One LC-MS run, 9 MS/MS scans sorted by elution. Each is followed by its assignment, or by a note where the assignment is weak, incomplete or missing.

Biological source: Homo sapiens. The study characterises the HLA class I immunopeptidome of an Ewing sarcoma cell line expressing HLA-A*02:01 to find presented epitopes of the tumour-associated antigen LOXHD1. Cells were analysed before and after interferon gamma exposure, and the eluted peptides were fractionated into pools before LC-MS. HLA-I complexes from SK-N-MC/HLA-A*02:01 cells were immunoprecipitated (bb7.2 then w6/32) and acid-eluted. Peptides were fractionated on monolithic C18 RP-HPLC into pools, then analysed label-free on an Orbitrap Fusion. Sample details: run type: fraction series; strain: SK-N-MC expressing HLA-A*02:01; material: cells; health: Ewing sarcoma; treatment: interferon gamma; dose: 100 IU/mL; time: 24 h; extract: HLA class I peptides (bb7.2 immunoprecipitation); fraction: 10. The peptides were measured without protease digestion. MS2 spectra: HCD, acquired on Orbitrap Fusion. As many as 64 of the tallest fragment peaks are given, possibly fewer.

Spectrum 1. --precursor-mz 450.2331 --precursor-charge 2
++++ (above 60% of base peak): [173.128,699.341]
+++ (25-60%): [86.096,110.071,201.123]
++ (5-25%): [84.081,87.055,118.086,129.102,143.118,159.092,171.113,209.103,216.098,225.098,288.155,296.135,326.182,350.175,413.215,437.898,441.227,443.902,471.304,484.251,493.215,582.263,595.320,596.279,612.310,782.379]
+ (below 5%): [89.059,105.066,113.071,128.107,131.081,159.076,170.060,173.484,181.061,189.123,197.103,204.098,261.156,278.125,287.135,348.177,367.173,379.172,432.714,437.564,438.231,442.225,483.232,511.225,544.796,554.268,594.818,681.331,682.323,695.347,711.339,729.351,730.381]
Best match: SLSQASHAV (0.99)
PTMs: none | Calculated monoisotopic mass: 898.4508 Da | Backbone bonds with an ion: 7 of 8 | Protein: E3 ubiquitin-protein ligase TRIM56 (TRIM56, Q9BRZ2) | Organism: Homo sapiens
Labelled peaks: 173.128 = a2+; 699.341 = y7+; 86.096 = imm L/I; 201.123 = b2+; 110.071 = imm H; 441.227 = precursor-H2O++; 350.175 = y7++; 484.251 = y5+; 118.086 = y1+; 326.182 = y3+; 413.215 = y4+; 782.379 = b8+; 216.098 = internal SQ; 225.098 = internal SH; 612.310 = y6+; 296.135 = internal ASH; 209.103 = internal HA; 171.113 = y2-H2O+; 288.155 = b3+; 131.081 = internal AS-CO; 159.076 = internal AS; 681.331 = y7-H2O+; 278.125 = internal ASH-H2O; 711.339 = b7+; 189.123 = y2+; 367.173 = internal ASHA; 197.103 = internal SH-CO; 287.135 = internal SQA

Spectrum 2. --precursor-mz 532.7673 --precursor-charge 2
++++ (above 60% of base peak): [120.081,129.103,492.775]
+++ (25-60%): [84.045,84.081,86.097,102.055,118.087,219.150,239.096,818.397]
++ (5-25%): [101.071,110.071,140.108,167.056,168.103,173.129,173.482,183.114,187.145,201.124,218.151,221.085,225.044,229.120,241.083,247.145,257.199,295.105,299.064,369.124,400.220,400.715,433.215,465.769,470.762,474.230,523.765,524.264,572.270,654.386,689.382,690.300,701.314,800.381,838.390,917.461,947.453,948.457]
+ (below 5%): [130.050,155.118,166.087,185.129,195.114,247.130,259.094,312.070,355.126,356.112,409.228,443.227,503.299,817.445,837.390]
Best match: FVKQGEEEV (0.99)
PTMs: none | Calculated monoisotopic mass: 1063.5186 Da | Backbone bonds with an ion: 6 of 8 | Protein: mRNA export factor GLE1 (GLE1, Q53GS7) | Organism: Homo sapiens
Labelled peaks: 120.081 = imm F; 84.081 = imm K-NH3; 219.150 = a2+; 102.055 = imm E; 118.087 = y1+; 84.045 = imm E-H2O; 229.120 = y2-H2O+; 474.230 = b8++; 247.145 = b2+; 101.071 = imm Q; 948.457 = b8+ isotope; 523.765 = precursor-H2O++; 947.453 = b8+; 800.381 = y7-H2O+; 690.300 = y6+; 917.461 = y8+; 247.130 = y2+; 503.299 = b4+; 443.227 = internal KQGE

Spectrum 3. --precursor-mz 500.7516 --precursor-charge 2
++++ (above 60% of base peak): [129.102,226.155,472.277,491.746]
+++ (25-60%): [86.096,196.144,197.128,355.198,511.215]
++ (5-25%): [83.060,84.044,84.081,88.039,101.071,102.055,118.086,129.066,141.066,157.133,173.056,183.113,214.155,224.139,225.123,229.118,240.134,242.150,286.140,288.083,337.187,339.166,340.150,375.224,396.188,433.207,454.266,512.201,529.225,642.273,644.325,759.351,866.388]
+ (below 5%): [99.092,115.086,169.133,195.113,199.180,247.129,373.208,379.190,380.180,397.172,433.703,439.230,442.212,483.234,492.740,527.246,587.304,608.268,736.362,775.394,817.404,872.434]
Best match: QLDGDPKEV (0.99)
PTMs: none | Calculated monoisotopic mass: 999.4873 Da | Backbone bonds with an ion: 8 of 8 | Protein: Phosphatidylinositol-3,5-bisphosphate 3-phosphatase MTMR6 (MTMR6, Q9Y217) | Organism: Homo sapiens
Labelled peaks: 491.746 = precursor-H2O++; 472.277 = y4+; 226.155 = internal PK; 511.215 = b5-H2O+; 86.096 = imm L/I; 355.198 = internal PKE; 759.351 = y7+; 214.155 = a2+; 229.118 = y2-H2O+; 84.044 = imm E-H2O; 225.123 = b2-NH3+; 529.225 = b5+; 84.081 = imm K-NH3; 288.083 = internal DGD; 118.086 = y1+; 866.388 = b8-NH3+; 512.201 = b5-NH3+; 340.150 = b3-NH3+; 375.224 = y3+; 224.139 = b2-H2O+; 644.325 = y6+; 242.150 = b2+; 101.071 = a1+; 396.188 = b4-H2O+; 88.039 = imm D; 173.056 = internal DG; 433.207 = b8-H2O++; 339.166 = b3-H2O+; 454.266 = y4-H2O+; 337.187 = internal PKE-H2O; 286.140 = internal LDG; 102.055 = imm E; 397.172 = b4-NH3+; 247.129 = y2+; 433.703 = b8-NH3++; 442.212 = b8++; 587.304 = y5+; 608.268 = b6-H2O+; 380.180 = y7++; 736.362 = b7-H2O+; 872.434 = y8+

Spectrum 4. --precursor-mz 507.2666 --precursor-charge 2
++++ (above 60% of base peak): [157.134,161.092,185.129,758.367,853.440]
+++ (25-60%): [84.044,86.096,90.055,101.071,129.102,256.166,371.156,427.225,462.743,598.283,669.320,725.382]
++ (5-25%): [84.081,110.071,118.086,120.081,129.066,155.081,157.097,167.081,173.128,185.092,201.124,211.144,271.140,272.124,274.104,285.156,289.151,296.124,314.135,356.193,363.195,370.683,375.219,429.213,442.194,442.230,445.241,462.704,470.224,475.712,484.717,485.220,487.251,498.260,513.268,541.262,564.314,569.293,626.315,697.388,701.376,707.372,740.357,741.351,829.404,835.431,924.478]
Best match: ALAPSEGVQAA (0.99)
PTMs: none | Calculated monoisotopic mass: 1012.5189 Da | Backbone bonds with an ion: 7 of 10 | Protein: Homeobox protein MSX-1 (MSX1, P28360) | Organism: Homo sapiens
Labelled peaks: 185.129 = b2+; 161.092 = y2+; 853.440 = b9+; 157.134 = a2+; 758.367 = y8+; 86.096 = imm L/I; 256.166 = b3+; 725.382 = b8+; 129.102 = internal GV-CO; 84.044 = imm E-H2O; 101.071 = imm Q; 90.055 = y1+; 371.156 = internal PSEG; 598.283 = internal PSEGVQ; 289.151 = y3+; 470.224 = internal PSEGV; 626.315 = b7+; 740.357 = y8-H2O+; 271.140 = y3-H2O+; 314.135 = internal PSE; 296.124 = internal PSE-H2O; 157.097 = internal GV; 185.092 = internal PS; 829.404 = y9+; 569.293 = b6+; 924.478 = b10+; 274.104 = internal SEG; 272.124 = y3-NH3+; 285.156 = internal GVQ; 167.081 = internal PS-H2O; 835.431 = b9-H2O+; 445.241 = y5+; 707.372 = b8-H2O+; 498.260 = precursor-H2O++; 697.388 = a8+; 356.193 = internal GVQA

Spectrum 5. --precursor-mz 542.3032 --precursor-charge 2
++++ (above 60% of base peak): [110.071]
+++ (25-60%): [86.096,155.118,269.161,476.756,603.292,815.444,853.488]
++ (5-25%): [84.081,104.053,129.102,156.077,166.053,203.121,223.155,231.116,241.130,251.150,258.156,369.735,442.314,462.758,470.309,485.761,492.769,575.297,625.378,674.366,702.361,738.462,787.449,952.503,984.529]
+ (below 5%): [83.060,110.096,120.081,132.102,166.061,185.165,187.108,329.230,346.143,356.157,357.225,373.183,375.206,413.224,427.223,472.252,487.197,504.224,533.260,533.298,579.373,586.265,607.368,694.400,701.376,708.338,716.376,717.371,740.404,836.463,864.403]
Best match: VMDTRVIHI (0.99)
PTMs: none | Calculated monoisotopic mass: 1082.5906 Da | Backbone bonds with an ion: 7 of 8 | Protein: Cyclic AMP-dependent transcription factor ATF-6 beta (ATF6B, Q99941) | Organism: Homo sapiens
Labelled peaks: 110.071 = imm H; 815.444 = b7+; 269.161 = y2+; 86.096 = imm L/I; 853.488 = y7+; 603.292 = b5+; 476.756 = b8++; 203.121 = a2+; 787.449 = a7+; 738.462 = y6+; 702.361 = b6+; 984.529 = y8+; 674.366 = a6+; 369.735 = y6++; 470.309 = internal TRVI; 251.150 = y2-H2O+; 492.769 = y8++; 952.503 = b8+; 231.116 = b2+; 104.053 = imm M; 575.297 = a5+; 258.156 = internal TR; 533.298 = precursor-H2O++; 504.224 = internal MDTR; 357.225 = internal TRV; 132.102 = y1+; 373.183 = internal DTR; 346.143 = b3+; 472.252 = internal DTRV; 836.463 = y7-NH3+; 586.265 = b5-NH3+

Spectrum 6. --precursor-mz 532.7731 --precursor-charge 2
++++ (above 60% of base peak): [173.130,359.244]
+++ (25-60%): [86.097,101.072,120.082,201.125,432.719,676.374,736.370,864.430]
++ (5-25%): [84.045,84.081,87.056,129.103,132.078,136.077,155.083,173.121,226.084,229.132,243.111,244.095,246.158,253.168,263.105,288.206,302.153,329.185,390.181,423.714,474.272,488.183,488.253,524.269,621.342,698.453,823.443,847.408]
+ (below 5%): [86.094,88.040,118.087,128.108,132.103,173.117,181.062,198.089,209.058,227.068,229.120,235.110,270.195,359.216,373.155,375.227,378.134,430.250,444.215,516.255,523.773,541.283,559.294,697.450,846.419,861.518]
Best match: SLQDFDIRA (0.99)
PTMs: none | Calculated monoisotopic mass: 1063.5298 Da | Backbone bonds with an ion: 7 of 8 | Protein: DNA polymerase epsilon catalytic subunit A (POLE, Q07864) | Organism: Homo sapiens
Labelled peaks: 173.130 = a2+; 359.244 = y3+; 864.430 = y7+; 736.370 = y6+; 86.097 = imm L/I; 201.125 = b2+; 432.719 = y7++; 101.072 = imm Q; 120.082 = imm F; 621.342 = y5+; 84.045 = imm Q-NH3; 474.272 = y4+; 847.408 = y7-NH3+; 423.714 = y7-H2O++; 246.158 = y2+; 329.185 = b3+; 244.095 = internal QD; 229.132 = y2-NH3+; 263.105 = internal DF; 524.269 = precursor-NH3++; 488.253 = b8++; 846.419 = y7-H2O+; 235.110 = internal DF-CO; 444.215 = b4+; 378.134 = internal DFD; 229.120 = internal DI; 88.040 = imm D; 523.773 = precursor-H2O++; 270.195 = internal IR
Likely also present: NQFPGFKEV (2+, m/z 533.27): 118.087 = y1+; 243.111 = b2+; 375.227 = y3+; 390.181 = b3+; 676.374 = y6+; 823.443 = y7+

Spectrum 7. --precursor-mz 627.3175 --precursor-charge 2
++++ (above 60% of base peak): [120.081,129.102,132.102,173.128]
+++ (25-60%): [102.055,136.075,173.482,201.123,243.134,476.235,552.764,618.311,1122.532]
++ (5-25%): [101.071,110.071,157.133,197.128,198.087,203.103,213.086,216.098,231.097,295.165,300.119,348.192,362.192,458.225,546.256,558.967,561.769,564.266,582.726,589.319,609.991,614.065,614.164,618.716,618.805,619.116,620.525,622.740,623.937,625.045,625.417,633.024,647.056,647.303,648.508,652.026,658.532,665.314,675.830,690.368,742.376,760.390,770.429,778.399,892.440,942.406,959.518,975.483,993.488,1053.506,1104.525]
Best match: SLFSETINTEL (0.99)
PTMs: none | Calculated monoisotopic mass: 1252.6187 Da | Backbone bonds with an ion: 8 of 10 | Protein: DNA-dependent protein kinase catalytic subunit (PRKDC, P78527) | Organism: Homo sapiens
Labelled peaks: 173.128 = a2+; 120.081 = imm F; 132.102 = y1+; 201.123 = b2+; 243.134 = y2-H2O+; 1122.532 = b10+; 476.235 = y4+; 102.055 = imm E; 618.311 = precursor-H2O++; 690.368 = y6+; 618.805 = precursor-NH3++; 760.390 = b7-H2O+; 993.488 = b9+; 892.440 = b8+; 1104.525 = b10-H2O+; 778.399 = b7+; 564.266 = b5+; 362.192 = y3+; 216.098 = internal NT; 231.097 = internal ET; 203.103 = internal ET-CO; 975.483 = b9-H2O+; 348.192 = b3+; 665.314 = b6+; 647.303 = b6-H2O+; 589.319 = y5+; 458.225 = y4-H2O+; 213.086 = internal ET-H2O; 198.087 = internal NT-H2O; 1053.506 = y9+; 546.256 = b5-H2O+

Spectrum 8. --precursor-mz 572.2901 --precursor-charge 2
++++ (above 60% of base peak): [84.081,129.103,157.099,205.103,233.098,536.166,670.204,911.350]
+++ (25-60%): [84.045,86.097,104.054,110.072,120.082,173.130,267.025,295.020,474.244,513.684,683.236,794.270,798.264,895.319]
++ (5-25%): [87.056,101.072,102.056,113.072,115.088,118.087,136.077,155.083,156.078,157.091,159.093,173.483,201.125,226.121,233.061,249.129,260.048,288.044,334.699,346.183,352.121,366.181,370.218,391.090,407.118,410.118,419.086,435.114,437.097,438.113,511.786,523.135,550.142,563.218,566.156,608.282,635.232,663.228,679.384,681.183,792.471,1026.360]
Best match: SLLDHLLTEC (0.90)
PTMs: none | Calculated monoisotopic mass: 1142.5642 Da | Backbone bonds with an ion: 4 of 9 | Protein: Protein mono-ADP-ribosyltransferase PARP14 (PARP14, Q460N5) | Organism: Homo sapiens
Labelled peaks: 84.045 = imm E-H2O; 86.097 = imm L/I; 110.072 = imm H; 173.130 = a2+; 792.471 = b7+; 102.056 = imm E; 511.786 = b9++; 233.061 = y2-H2O+; 201.125 = b2+; 679.384 = b6+; 352.121 = y3+

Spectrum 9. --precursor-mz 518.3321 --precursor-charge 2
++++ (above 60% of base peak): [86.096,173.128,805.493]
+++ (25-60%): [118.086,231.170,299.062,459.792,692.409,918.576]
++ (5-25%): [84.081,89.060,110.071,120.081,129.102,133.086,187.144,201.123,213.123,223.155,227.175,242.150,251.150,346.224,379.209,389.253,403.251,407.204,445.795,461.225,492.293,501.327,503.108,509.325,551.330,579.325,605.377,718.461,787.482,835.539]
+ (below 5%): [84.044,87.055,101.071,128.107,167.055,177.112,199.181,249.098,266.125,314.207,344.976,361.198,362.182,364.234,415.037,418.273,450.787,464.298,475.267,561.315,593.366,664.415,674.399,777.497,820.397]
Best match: LAHGLSLLLV (0.55) / SILQHLLLV (0.30)
The fragments do not clearly separate these candidates.
Labelled peaks for the leading candidate: 86.096 = imm L/I; 805.493 = b8+; 173.128 = internal LS-CO; 231.170 = y2+; 918.576 = b9+; 118.086 = y1+; 692.409 = b7+; 459.792 = b9++; 379.209 = b4+; 201.123 = internal LS; 110.071 = imm H; 579.325 = b6+; 492.293 = b5+; 787.482 = b8-H2O+; 551.330 = a6+; 403.251 = b8++; 509.325 = precursor-H2O++; 227.175 = internal LL; 361.198 = b4-H2O+; 664.415 = a7+; 314.207 = internal LSL; 464.298 = a5+; 674.399 = b7-H2O+; 266.125 = internal AHG; 450.787 = b9-H2O++; 199.181 = internal LL-CO; 777.497 = a8+; 561.315 = b6-H2O+